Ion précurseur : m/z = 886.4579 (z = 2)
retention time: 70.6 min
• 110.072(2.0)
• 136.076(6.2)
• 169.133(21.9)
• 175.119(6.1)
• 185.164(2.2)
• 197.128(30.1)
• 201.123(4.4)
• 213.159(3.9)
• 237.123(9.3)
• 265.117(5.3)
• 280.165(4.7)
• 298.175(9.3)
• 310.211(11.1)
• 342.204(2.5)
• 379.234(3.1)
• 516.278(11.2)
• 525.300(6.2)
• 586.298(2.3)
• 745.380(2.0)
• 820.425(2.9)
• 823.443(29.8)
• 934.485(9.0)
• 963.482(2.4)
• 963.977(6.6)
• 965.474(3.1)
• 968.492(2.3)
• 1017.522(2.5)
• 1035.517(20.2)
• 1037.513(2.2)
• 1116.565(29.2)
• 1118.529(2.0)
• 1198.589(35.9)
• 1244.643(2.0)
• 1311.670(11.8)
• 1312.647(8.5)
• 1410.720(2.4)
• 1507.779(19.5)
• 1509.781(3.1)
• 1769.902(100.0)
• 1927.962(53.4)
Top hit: TYPVIYTNSMNTVLR
Assignment confidence: near certain, 99%
Intensity explained: 29%
Bonds covered: 8 of 14
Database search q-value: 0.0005
Protein's organism: Drosophila melanogaster
Residues the ladder does not order: T1-Y2, S9-L14
Annotated peaks:
136.076 → imm Y
175.119 → y1
237.123 → a2
265.117 → b2
310.211 → PVI internal
820.425 → y7
934.485 → y8
1017.522 → y9-H2O
1035.517 → y9
1198.589 → y10
1311.670 → y11
1410.720 → y12
1507.779 → y13

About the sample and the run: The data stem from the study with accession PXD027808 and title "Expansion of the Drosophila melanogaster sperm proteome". The sample under study is from Drosophila melanogaster. Sample details: strain: w1118; material: sperm from seminal vesicles; time: 7 days old; medium: cornmeal medium. The digesting enzyme was trypsin. Recorded on Q Exactive.